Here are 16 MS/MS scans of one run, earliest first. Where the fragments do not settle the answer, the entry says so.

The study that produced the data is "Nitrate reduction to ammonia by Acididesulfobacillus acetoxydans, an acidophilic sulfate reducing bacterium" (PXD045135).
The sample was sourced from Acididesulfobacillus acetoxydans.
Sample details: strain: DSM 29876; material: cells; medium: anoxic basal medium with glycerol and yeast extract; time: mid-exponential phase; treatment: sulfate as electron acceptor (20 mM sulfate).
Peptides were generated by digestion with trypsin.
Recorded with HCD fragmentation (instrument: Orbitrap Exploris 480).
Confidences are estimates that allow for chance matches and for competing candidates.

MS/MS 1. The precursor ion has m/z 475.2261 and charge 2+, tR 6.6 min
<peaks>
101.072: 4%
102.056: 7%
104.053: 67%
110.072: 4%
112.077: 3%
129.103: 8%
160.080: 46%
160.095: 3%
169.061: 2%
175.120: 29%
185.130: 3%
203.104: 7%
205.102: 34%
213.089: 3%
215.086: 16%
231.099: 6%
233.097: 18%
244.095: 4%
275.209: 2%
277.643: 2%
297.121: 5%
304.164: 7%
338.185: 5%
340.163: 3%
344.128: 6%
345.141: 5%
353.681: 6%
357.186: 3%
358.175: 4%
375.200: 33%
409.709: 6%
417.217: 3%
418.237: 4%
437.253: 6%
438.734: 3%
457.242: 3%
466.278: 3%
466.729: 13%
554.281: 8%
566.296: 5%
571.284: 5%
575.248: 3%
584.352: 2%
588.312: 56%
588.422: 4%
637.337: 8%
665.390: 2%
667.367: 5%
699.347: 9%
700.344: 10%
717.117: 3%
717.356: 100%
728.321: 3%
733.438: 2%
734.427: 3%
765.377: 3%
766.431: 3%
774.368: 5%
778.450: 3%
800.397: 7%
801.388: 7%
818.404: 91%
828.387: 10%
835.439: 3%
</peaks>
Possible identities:
1) MTENVAER (firm, 99%)
Order taken from the database: N4-V5
Identified fragments:
y(1)	175.12
y(2)	304.16
y(3)	375.20
y(5)	588.31
y(6)	717.36
y(7)	818.40
y(7)^2	409.71
b(2)	233.10
b(5)	575.25
y(3)-18	357.19
y(3)-17	358.18
y(4)-17	457.24
y(5)-17	571.28
y(6)-18	699.35
y(7)-18	800.40
b(2)-18	215.09
b(3)-18	344.13
a(2)	205.10
internal TE-28	203.10
internal TE-18	213.09
internal TE	231.10
internal EN	244.10
internal TEN	345.14
imm(E)	102.06
imm(M)	104.05

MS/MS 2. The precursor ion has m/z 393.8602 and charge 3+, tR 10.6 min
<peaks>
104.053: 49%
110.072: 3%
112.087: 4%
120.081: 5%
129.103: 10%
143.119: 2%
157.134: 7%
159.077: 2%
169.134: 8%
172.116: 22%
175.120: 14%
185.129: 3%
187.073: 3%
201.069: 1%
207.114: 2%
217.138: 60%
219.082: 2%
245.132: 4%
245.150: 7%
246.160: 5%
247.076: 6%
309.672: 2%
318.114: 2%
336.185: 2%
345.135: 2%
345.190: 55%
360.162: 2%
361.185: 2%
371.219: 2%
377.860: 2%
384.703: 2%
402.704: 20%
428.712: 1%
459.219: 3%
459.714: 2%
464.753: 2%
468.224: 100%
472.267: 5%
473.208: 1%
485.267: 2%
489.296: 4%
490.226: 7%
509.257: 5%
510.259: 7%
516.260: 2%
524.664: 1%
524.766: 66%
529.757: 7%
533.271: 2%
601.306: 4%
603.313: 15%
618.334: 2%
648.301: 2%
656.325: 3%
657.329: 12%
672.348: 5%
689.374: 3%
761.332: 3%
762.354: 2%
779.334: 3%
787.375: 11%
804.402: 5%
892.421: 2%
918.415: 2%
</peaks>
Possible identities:
1) MLMDAETGRR (firm, 99%)
Order taken from the database: T7-R9
Identified fragments:
y(1)	175.12
y(4)	489.30
y(4)^2	245.15
y(5)	618.33
y(5)^2	309.67
y(6)	689.37
y(6)^2	345.19
y(7)	804.40
y(7)^2	402.70
y(8)^2	468.22
y(9)^2	524.77
b(2)	245.13
y(3)-17	371.22
y(4)-17	472.27
y(5)-17	601.31
y(6)-17	672.35
y(6)-18^2	336.19
y(7)-17	787.38
y(8)-17	918.42
y(8)-18^2	459.22
y(8)-17^2	459.71
a(2)	217.14
internal TG	159.08
internal DA	187.07
internal MD-28	219.08
internal MD	247.08
internal MDA	318.11
internal LMD	360.16
imm(M)	104.05
imm(R-17)	112.09

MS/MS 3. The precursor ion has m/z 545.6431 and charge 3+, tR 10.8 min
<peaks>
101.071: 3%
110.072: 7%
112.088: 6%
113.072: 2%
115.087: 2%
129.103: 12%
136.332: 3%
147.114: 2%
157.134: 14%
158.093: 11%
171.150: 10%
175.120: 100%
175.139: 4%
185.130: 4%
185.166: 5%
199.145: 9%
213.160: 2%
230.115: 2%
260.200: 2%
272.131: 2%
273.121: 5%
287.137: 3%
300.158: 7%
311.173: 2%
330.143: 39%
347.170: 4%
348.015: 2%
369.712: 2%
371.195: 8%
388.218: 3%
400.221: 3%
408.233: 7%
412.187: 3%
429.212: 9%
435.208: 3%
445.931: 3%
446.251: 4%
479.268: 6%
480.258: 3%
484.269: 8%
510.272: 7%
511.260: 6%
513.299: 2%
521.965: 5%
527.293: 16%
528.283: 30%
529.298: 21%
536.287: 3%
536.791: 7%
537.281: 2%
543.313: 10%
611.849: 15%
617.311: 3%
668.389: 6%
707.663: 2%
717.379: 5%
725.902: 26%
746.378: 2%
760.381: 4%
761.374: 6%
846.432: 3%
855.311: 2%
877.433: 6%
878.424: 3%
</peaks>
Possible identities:
1) AIDLHKVEAQQARR (good, 90%)
Order taken from the database: V7-R13
Identified fragments:
y(1)	175.12
y(8)^2	479.27
y(9)^2	543.31
y(10)^2	611.85
y(11)^2	668.39
y(11)^3	445.93
y(12)^2	725.90
y(12)^3	484.27
y(13)^3	521.97
b(2)	185.13
b(3)	300.16
y(1)-17	158.09
a(2)	157.13
imm(Q)	101.07
imm(H)	110.07
imm(R-17)	112.09

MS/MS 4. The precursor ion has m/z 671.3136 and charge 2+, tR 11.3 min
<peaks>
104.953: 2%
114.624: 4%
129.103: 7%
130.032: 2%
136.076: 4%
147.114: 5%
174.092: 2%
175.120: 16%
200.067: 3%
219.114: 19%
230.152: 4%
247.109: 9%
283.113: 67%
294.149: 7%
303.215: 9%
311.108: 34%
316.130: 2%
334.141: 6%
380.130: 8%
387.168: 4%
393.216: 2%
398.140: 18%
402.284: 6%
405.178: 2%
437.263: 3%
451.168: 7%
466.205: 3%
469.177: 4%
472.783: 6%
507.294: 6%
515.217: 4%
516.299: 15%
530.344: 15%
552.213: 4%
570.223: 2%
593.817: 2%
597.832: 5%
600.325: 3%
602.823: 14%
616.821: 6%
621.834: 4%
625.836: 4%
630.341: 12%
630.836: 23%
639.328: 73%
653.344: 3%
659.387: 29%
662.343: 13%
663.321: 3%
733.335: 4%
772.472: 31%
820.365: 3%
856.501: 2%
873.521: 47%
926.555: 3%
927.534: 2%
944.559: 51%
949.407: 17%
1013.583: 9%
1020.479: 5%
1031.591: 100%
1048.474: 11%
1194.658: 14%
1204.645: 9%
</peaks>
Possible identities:
1) RQDDFASEVM[Oxidation]K (good, 90%)
Order taken from the database: R1-D4, F5-A6
Identified fragments:
y(1)	147.11
y(2)	294.15
y(3)	393.22
b(4)	515.22
b(6)	733.34
b(7)	820.37
b(8)	949.41
b(9)	1048.47
y(1)-18	129.10
y(2)-64	230.15
b(8)-18^2	466.21
a(9)	1020.48
Probable co-eluting peptide: M[Oxidation]YSATLEQVKR [z=2] - y(1) 175.12, y(2) 303.22, b(2) 311.11, b(3) 398.14, y(3) 402.28, b(4) 469.18, y(4) 530.34, b(5) 570.22, y(5) 659.39, y(6) 772.47, y(7) 873.52, y(8) 944.56, y(9) 1031.59, y(10) 1194.66

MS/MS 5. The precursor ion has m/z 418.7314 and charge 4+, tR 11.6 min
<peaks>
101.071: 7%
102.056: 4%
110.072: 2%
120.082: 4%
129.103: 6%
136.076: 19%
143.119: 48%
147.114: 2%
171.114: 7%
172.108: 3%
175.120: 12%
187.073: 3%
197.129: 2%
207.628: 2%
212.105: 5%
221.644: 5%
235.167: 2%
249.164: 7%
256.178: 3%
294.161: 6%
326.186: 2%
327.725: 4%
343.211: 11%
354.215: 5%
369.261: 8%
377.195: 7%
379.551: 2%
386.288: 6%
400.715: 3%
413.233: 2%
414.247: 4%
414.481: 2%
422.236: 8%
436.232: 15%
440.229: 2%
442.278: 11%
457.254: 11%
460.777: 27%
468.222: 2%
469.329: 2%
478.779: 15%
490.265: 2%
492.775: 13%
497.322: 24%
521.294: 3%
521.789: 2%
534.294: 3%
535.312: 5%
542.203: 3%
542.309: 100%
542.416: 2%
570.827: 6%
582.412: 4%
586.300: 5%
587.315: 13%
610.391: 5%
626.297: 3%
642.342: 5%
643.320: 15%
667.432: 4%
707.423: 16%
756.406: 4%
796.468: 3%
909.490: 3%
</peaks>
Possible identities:
1) RAPDRGFALTPNQTK (good, 90%)
Order taken from the database: R1-D4, R5-F7, N12-T14
Identified fragments:
y(1)	147.11
y(4)	490.27
y(5)	587.32
y(5)^2	294.16
b(4)	440.23
b(7)^2	400.72
b(8)^2	436.23
b(9)^2	492.78
y(1)-18	129.10
b(4)-17^2	212.11
b(10)-18^2	534.29
precursor-17^4	414.48
imm(Q)	101.07
imm(F)	120.08
Probable co-eluting peptide: RVIQLGENPAR [z=3] - y(1) 175.12, b(2) 256.18, y(3) 343.21, b(3) 369.26, y(4) 457.25, b(4) 497.32, y(5) 586.30, y(6) 643.32, b(6) 667.43, y(7) 756.41, b(7) 796.47

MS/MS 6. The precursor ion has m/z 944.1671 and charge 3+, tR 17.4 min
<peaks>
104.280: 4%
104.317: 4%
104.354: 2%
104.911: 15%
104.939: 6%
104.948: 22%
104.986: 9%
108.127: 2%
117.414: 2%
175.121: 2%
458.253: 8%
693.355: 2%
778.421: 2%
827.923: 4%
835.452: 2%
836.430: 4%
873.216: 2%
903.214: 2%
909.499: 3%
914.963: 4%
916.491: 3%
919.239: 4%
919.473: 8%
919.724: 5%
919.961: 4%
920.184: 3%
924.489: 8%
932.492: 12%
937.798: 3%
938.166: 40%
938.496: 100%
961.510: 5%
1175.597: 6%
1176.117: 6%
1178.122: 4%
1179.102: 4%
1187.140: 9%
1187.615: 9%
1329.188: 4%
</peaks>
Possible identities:
1) QPVRPAEAGGPVPGPPREEKPPEPWR (tentative, 60%)
Identified fragments:
y(1)	175.12
y(3)	458.25
y(7)	909.50
y(14)^2	836.43
y(22)^2	1175.60
b(7)	778.42
b(19)^2	961.51
b(23)^2	1187.14
y(14)-17^2	827.92
b(23)-18^2	1178.12
precursor-18^3	938.17
precursor-17^3	938.50

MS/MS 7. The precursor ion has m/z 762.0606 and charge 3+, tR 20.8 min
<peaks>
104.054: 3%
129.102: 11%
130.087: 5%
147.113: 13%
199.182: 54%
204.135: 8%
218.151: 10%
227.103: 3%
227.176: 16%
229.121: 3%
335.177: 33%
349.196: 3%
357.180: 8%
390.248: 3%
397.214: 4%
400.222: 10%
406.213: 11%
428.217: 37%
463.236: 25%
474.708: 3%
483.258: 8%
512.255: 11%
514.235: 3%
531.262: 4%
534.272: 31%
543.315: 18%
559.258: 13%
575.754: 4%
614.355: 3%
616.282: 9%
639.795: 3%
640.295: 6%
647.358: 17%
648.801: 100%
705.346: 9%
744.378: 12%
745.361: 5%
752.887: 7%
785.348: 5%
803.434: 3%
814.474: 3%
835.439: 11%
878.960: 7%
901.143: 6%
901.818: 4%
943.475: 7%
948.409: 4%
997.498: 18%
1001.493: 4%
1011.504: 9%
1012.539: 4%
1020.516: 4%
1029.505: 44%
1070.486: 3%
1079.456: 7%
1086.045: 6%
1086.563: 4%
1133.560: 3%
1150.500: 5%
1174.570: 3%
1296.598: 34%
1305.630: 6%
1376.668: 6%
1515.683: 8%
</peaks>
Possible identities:
1) IIGDESPM[Oxidation]TARPADSLAPGLEK (good, 90%)
Order taken from the database: G3-D4, P7-D14, S15-L16, P18-E21
Identified fragments:
y(1)	147.11
y(5)	543.32
y(6)	614.36
y(8)	814.47
y(16)^2	835.44
y(17)^2	878.96
y(18)^2	943.48
y(20)^2	1029.51
y(21)^2	1086.05
b(2)	227.18
y(1)-18	129.10
y(1)-17	130.09
y(16)-64^2	803.43
y(20)-64^2	997.50
a(2)	199.18
internal PGLE	397.21
imm(M)	104.05

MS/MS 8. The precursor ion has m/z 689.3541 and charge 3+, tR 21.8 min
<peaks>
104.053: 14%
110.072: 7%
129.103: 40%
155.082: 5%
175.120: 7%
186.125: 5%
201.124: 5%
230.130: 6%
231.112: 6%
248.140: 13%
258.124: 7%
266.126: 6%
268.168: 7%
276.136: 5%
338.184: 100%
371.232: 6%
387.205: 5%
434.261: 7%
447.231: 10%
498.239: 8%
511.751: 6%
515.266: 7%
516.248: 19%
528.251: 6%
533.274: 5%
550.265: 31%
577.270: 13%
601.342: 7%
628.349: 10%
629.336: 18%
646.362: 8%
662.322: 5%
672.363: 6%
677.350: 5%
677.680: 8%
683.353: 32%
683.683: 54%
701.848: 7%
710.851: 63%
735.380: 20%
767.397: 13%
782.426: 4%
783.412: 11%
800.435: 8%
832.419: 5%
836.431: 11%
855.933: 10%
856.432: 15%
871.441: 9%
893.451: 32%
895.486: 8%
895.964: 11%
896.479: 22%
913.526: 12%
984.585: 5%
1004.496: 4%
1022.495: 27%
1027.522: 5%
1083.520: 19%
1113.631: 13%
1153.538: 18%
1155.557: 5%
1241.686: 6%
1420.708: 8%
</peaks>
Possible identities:
1) QFKEIPGIMEGTGKPDYR (firm, 99%)
Order taken from the database: Q1-F2, K3-E4, G13-K14, P15-D16
Identified fragments:
y(1)	175.12
y(2)	338.18
y(4)	550.27
y(6)	735.38
y(7)	836.43
y(8)	893.45
y(8)^2	447.23
y(9)	1022.50
y(9)^2	511.75
y(10)	1153.54
y(10)^2	577.27
y(12)^2	662.32
y(13)	1420.71
y(13)^2	710.85
y(14)^2	767.40
y(16)^2	895.96
b(2)	276.14
b(4)	533.27
b(5)	646.36
b(7)	800.44
b(8)	913.53
y(9)-18	1004.50
y(13)-18^2	701.85
b(2)-18	258.12
b(3)-17	387.21
b(4)-18	515.27
b(4)-17	516.25
b(5)-18	628.35
b(5)-17	629.34
b(7)-18	782.43
b(7)-17	783.41
b(16)-18^2	855.93
b(16)-17^2	856.43
a(2)	248.14
precursor-18^3	683.35
precursor-17^3	683.68
internal PG	155.08
internal GK	186.13
internal IPG	268.17
internal KEI	371.23
internal PGIME	528.25
imm(M)	104.05

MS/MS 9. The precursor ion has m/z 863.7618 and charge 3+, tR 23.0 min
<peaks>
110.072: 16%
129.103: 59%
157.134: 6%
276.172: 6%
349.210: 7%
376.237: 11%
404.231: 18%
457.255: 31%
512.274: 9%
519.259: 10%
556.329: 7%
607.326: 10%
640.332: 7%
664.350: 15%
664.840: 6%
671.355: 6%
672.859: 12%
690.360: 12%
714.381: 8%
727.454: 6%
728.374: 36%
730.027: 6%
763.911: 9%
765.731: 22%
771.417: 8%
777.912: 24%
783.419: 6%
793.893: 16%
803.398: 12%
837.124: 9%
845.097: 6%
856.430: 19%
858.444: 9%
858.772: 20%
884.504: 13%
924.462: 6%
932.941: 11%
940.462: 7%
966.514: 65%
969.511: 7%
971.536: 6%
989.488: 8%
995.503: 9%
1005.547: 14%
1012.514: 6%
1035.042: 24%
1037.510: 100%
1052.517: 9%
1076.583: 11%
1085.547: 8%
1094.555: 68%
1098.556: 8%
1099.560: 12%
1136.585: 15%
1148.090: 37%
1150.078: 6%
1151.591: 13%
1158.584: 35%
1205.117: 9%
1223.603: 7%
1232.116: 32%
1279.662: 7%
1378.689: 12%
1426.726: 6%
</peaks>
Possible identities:
1) SASRVNGVISMGGM[Oxidation]GAELGQDVPQGR (tentative, 60%)
2) SASRVNGVISM[Oxidation]GGMGAELGQDVPQGR (speculative, 30%)
Identified fragments, taking the likeliest candidate:
y(4)	457.26
y(5)	556.33
y(6)	671.36
y(8)	856.43
y(9)	969.51
y(10)	1098.56
y(22)^2	1094.56
b(8)	771.42
b(9)	884.50
b(10)	971.54
y(11)-18	1151.59
b(11)-17	1085.55
Probable co-eluting peptide: KFGAPLLYDAHNQVPHYQYTTK [z=3] - b(2) 276.17, y(3) 349.21, b(4) 404.23, y(4) 512.27, y(5) 640.33, b(7) 727.45, y(6) 803.40, y(7) 940.46, b(9) 1005.55, y(8) 1037.51, b(10) 1076.58, y(9) 1136.59, y(11) 1378.69

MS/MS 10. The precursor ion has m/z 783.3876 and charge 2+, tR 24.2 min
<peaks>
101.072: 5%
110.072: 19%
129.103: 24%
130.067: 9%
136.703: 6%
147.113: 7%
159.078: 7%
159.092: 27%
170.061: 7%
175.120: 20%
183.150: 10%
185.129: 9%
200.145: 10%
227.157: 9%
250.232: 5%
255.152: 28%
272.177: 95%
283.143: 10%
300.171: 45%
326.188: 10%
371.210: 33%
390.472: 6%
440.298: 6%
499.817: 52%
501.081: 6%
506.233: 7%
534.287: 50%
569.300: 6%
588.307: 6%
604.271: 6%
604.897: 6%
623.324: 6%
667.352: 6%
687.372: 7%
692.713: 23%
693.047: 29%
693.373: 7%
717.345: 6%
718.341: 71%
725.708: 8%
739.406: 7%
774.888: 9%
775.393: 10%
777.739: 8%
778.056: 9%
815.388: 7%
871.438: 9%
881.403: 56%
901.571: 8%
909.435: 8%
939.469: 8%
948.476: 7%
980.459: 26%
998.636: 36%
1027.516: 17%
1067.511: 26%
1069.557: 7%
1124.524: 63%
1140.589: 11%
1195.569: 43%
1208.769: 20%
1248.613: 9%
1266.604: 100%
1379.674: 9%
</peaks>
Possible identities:
1) WLAAGSVYPSETER (firm, 99%)
Order taken from the database: P9-E13
Identified fragments:
y(1)	175.12
y(6)	718.34
y(7)	881.40
y(8)	980.46
y(9)	1067.51
y(10)	1124.52
y(11)	1195.57
y(12)	1266.60
y(13)	1379.67
b(2)	300.17
b(3)	371.21
y(5)-17	604.27
y(12)-18	1248.61
b(7)-18	667.35
a(2)	272.18
precursor-17^2	774.89
internal LA	185.13
imm(W)	159.09
precursor-17^2 M+1	775.39

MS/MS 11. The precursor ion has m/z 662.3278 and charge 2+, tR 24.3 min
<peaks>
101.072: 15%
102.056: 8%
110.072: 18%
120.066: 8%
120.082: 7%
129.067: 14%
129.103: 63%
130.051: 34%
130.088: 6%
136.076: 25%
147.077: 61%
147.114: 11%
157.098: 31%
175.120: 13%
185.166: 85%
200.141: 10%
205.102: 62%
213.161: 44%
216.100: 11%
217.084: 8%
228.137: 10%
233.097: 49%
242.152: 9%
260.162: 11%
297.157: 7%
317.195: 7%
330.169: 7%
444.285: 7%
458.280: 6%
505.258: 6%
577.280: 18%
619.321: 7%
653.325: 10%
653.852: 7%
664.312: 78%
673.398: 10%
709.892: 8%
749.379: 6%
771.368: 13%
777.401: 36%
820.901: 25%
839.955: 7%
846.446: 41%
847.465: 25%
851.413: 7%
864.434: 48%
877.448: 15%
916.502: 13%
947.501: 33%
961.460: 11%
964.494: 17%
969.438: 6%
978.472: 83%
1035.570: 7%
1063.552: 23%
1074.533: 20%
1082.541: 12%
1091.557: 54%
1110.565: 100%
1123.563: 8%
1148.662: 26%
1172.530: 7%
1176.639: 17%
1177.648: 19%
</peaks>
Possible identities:
1) TMLNSISMEAAR (firm, 99%)
Order taken from the database: T1-M2, M8-E9
Identified fragments:
y(1)	175.12
y(3)	317.20
y(5)	577.28
y(6)	664.31
y(7)	777.40
y(8)	864.43
y(9)	978.47
y(10)	1091.56
b(2)	233.10
y(10)-17	1074.53
a(2)	205.10
precursor-18^2	653.33
imm(E)	102.06

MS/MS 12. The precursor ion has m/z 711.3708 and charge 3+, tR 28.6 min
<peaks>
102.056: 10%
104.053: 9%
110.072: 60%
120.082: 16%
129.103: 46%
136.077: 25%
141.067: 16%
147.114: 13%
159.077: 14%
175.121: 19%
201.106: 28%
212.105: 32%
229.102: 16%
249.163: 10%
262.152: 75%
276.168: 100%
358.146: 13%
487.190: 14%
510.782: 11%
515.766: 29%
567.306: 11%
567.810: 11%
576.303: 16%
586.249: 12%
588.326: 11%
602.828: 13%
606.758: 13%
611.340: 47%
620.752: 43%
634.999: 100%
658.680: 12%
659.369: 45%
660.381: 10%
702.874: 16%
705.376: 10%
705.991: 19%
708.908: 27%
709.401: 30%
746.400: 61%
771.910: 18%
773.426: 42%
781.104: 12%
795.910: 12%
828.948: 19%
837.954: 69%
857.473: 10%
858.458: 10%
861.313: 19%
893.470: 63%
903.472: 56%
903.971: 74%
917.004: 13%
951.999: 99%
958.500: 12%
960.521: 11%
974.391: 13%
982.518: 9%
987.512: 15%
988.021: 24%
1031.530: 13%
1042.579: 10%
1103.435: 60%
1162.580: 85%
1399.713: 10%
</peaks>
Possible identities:
1) ASAPMEEVLAGRGPIYVDTR (firm, 99%)
Order taken from the database: A1-S2, G11-D18
Identified fragments:
y(1)	175.12
y(2)	276.17
y(10)^2	567.31
y(11)^2	602.83
y(12)^2	659.37
y(13)^2	708.91
y(14)^2	773.43
y(15)^2	837.95
y(16)^2	903.47
y(17)^2	952.00
y(17)^3	635.00
y(18)^2	987.51
y(18)^3	658.68
b(2)	159.08
y(15)-18^2	828.95
b(2)-18	141.07
b(3)-18	212.11
precursor-18^3	705.38
internal PME	358.15
internal PMEE	487.19
imm(E)	102.06
imm(M)	104.05
imm(Y)	136.08
y(10)^2 M+1	567.81
y(16)^2 M+1	903.97
y(18)^2 M+1	988.02

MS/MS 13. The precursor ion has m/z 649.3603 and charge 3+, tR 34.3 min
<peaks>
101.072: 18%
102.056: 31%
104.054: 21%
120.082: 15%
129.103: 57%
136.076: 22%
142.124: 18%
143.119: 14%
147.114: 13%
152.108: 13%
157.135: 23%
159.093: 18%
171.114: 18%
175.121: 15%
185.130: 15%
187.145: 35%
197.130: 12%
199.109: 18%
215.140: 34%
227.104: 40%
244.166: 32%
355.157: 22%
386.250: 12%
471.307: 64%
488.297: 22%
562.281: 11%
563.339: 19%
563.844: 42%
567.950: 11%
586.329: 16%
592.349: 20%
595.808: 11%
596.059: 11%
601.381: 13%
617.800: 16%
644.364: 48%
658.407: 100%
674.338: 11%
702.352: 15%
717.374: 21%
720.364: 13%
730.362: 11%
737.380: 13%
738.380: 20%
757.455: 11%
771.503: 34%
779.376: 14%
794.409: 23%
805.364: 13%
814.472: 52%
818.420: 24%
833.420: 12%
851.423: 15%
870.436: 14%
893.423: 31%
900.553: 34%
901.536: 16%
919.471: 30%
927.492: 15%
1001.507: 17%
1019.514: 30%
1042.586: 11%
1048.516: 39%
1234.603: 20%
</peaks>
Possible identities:
1) ELKTM[Oxidation]TLADLGLSALEPK (good, 90%)
Order taken from the database: E1-T6, L7-A8, S13-E16
Identified fragments:
y(1)	147.11
y(2)	244.17
y(6)	644.36
y(7)	757.46
y(8)	814.47
y(10)	1042.59
b(6)	720.36
b(9)	1019.51
y(1)-18	129.10
b(6)-18	702.35
b(9)-18	1001.51
a(1)	102.06
a(2)	215.14
imm(M)	104.05
Probable co-eluting peptide: YKGLGEMNPEQLWETTMDPAKR [z=4] - y(1) 175.12, y(4) 471.31, y(6) 717.37, b(7) 779.38, y(7) 818.42, b(8) 893.42, y(8) 919.47, y(9) 1048.52, y(10) 1234.60

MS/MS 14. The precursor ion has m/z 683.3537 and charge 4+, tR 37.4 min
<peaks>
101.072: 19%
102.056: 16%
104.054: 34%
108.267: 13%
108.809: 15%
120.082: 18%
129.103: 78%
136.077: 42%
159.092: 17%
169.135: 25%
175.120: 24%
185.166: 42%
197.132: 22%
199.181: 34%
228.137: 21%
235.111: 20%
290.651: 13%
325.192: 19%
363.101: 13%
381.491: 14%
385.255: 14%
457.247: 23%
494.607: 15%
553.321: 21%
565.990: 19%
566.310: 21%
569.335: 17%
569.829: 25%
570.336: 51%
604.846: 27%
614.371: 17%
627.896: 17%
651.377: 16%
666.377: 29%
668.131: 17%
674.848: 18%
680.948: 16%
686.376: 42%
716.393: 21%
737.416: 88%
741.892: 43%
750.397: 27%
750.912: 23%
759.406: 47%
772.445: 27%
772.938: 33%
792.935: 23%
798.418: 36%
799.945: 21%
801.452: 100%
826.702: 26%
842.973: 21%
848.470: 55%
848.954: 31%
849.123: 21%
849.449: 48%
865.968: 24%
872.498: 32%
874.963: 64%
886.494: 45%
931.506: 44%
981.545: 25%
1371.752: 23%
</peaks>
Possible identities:
1) VIDFGGWEMPVQYAGVIEEHKAVR (good, 90%)
Order taken from the database: V1-M9, G15-V16, I17-V23
Identified fragments:
y(1)	175.12
y(8)	981.55
y(10)^2	569.34
y(11)^2	604.85
y(12)	1371.75
y(12)^2	686.38
y(13)^2	750.40
y(14)^2	799.95
y(15)^2	848.47
y(15)^3	565.99
y(13)-17^2	741.89
b(4)-18	457.25
a(2)	185.17
internal AGV	228.14
internal PVQ	325.19
imm(Q)	101.07
imm(E)	102.06
imm(M)	104.05
imm(F)	120.08
imm(Y)	136.08
imm(W)	159.09

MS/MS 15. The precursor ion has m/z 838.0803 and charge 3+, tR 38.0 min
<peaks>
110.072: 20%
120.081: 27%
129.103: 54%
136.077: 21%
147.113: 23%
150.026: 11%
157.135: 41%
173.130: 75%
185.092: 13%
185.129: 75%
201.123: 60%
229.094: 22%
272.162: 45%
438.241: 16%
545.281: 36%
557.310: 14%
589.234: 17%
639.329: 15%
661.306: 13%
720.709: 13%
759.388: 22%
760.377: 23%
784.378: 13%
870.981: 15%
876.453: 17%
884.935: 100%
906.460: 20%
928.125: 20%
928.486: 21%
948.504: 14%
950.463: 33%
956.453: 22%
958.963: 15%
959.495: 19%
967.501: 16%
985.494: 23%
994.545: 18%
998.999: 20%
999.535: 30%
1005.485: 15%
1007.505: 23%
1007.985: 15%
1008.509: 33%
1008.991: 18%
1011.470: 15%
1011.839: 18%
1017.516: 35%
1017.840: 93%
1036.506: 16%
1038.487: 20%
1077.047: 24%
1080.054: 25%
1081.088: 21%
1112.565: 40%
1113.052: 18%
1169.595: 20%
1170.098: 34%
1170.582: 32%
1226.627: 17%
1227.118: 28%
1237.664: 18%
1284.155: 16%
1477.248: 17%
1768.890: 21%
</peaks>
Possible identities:
1) SLALNNMPDFNDSVWEKLYQK (good, 90%)
Order taken from the database: S1-L2, L4-N6, P8-D9, F10-V14, W15-L18, Y19-Q20
Identified fragments:
y(1)	147.11
y(3)	438.24
y(7)	994.55
y(14)	1768.89
y(14)^2	884.94
y(15)^2	950.46
b(2)	201.12
b(3)	272.16
b(9)	956.45
y(1)-18	129.10
y(10)-18^2	639.33
a(2)	173.13
internal WEKL	557.31
imm(F)	120.08
imm(Y)	136.08

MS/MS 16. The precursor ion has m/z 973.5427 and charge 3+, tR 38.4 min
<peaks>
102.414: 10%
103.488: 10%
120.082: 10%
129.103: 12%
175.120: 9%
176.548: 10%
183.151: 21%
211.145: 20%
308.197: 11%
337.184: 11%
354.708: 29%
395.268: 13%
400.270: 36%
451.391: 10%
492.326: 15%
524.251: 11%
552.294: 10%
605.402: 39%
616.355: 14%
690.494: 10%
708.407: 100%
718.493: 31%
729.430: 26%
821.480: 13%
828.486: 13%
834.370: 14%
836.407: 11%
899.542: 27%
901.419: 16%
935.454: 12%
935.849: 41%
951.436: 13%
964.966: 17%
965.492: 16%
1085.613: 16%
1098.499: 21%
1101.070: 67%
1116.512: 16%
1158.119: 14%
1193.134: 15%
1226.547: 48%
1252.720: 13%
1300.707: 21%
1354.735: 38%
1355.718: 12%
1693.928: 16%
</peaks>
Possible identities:
1) IPPLIAIPTTAGTGSEVSQWAVITDPKR (good, 90%)
Order taken from the database: P8-V17, S18-Q19, T24-D25, P26-K27
Identified fragments:
y(1)	175.12
y(3)	400.27
y(5)	616.36
y(6)	729.43
y(7)	828.49
y(8)	899.54
y(9)	1085.61
y(11)	1300.71
y(21)^2	1101.07
y(23)^2	1193.13
y(26)^2	1354.74
y(27)^3	935.85
b(2)	211.15
b(3)	308.20
b(6)	605.40
b(7)	718.49
a(2)	183.15
a(7)	690.49
internal PLIA	395.27